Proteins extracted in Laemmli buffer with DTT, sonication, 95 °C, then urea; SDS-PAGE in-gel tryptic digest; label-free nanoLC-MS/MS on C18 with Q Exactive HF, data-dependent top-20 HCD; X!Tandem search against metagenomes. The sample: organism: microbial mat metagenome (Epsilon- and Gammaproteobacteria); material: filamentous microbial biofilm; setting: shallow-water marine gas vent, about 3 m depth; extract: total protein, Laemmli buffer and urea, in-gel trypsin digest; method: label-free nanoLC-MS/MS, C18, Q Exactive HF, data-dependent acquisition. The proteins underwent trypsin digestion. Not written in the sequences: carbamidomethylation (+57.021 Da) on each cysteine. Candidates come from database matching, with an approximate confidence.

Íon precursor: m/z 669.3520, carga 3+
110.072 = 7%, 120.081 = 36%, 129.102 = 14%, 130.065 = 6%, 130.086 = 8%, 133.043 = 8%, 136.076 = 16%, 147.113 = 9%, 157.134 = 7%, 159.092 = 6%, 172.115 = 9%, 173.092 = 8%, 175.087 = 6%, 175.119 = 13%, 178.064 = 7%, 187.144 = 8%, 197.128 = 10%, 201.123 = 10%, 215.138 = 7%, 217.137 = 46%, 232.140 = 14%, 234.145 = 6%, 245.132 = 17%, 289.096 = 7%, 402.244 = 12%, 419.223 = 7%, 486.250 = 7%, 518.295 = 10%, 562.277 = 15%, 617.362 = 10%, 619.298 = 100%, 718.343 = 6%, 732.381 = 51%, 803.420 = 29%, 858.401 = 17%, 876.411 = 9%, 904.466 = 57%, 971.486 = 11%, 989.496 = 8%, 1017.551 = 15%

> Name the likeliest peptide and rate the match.
  MLSSAEVGTLITALGCGIGR, probability 99%

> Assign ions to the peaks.
133.04,imm(C(cam))
173.09,internal TA
175.12,y1
187.14,internal TL-CO
197.13,internal TL-H2O
201.12,internal LS
215.14,internal TL
217.14,a2
232.14,y2
245.13,b2
402.24,y4
562.28,y5
619.30,y6
718.34,b7
732.38,y7
803.42,y8
858.40,b9-H2O
876.41,b9
904.47,y9
971.49,b10-H2O
989.50,b10
1017.55,y10